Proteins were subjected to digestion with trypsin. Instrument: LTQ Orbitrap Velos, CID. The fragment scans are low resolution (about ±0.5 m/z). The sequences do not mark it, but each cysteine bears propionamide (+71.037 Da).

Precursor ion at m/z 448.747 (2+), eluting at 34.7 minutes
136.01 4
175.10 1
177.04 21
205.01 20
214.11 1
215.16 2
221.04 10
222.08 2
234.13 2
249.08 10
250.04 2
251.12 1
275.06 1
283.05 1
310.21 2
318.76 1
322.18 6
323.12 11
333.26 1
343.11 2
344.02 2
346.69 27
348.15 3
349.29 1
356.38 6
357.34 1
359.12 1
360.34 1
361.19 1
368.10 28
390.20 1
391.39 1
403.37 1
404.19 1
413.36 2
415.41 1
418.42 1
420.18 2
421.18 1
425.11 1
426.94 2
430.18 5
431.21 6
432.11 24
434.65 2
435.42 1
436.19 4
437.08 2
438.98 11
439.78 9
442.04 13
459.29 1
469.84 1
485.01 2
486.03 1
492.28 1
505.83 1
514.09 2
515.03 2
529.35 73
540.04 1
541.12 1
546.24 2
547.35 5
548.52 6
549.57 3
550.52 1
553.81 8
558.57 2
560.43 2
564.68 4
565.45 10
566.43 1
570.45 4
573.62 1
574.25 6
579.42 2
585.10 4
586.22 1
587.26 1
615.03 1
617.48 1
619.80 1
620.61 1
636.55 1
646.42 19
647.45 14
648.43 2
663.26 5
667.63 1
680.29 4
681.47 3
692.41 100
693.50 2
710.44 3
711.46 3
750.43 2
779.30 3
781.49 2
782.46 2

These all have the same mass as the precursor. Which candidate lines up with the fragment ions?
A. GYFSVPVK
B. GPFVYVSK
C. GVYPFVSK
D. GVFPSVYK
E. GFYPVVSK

GFYPVVSK, labeled E. Count the b and y ions that match: 9 for A, 7 for B, 6 for C, 5 for D and 12 for E.

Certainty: confident
Peak identities:
y6: 692.41
y5: 529.35
b3: 368.10
y6++: 346.69
y4: 432.11
a2: 177.04
b2: 205.01
b6: 663.26
immonium Y: 136.01
y2: 234.13
b5-H2O: 546.24
y6 M+1: 693.50